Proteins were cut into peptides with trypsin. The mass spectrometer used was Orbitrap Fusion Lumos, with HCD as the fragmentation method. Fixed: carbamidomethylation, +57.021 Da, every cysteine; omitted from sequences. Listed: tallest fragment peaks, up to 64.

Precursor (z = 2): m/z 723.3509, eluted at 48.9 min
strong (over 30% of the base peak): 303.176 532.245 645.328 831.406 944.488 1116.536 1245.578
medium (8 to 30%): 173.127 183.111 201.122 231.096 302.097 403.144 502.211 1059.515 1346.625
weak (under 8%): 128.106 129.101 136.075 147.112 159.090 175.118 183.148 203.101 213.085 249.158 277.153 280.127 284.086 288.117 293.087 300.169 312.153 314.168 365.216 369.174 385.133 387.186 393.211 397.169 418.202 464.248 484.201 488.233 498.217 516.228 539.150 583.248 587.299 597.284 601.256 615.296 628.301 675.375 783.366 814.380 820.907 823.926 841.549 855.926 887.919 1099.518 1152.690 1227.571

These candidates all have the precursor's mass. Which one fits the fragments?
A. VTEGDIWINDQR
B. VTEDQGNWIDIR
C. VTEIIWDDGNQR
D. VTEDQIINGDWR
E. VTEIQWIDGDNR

The peptide is VTEGDIWINDQR (A).

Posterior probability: 99%
What each peak is: imm W at 159.090; a2 at 173.127; y1 at 175.118; b2-H2O at 183.111; b2 at 201.122; int. TE-CO at 203.101; int. TE-H2O at 213.085; int. TE at 231.096; int. EGD-H2O at 284.086; int. TEG at 288.117; int. IW at 300.169; int. EGD at 302.097; y2 at 303.176; b3-H2O at 312.153; b4-H2O at 369.174; b4 at 387.186; int. TEGD at 403.144; y3 at 418.202; b5-H2O at 484.201; b5 at 502.211; y4 at 532.245; a6 at 587.299; b6-H2O at 597.284; b6 at 615.296; y5-NH3 at 628.301; y5 at 645.328; b7-H2O at 783.366; y6-NH3 at 814.380; y6 at 831.406; y7 at 944.488; y8 at 1059.515; y9-NH3 at 1099.518; y9 at 1116.536; y10-H2O at 1227.571; y10 at 1245.578; y11 at 1346.625